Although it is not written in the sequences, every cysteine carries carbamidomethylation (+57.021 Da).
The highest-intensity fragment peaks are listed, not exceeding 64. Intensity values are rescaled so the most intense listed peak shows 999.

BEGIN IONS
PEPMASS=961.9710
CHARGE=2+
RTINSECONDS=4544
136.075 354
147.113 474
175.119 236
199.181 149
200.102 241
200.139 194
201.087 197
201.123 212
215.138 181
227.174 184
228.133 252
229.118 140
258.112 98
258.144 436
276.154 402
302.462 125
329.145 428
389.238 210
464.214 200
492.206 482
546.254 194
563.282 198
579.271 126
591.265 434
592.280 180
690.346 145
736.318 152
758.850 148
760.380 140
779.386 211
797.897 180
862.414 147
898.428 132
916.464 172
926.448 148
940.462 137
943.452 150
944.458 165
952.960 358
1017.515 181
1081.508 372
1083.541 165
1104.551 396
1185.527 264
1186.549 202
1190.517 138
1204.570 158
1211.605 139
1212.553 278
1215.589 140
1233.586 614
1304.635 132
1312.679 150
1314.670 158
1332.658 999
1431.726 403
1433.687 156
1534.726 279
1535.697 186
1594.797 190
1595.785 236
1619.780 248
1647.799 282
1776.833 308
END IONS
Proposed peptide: unknown
Precursor neutral mass: 1921.927 Da

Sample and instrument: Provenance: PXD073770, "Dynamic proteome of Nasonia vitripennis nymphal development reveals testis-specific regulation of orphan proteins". The biological source of the sample is Nasonia vitripennis. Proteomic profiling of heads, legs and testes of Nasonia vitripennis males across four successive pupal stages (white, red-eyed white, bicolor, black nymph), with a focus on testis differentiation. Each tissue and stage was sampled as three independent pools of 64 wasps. Digestion: trypsin. Instrument: Q Exactive HF.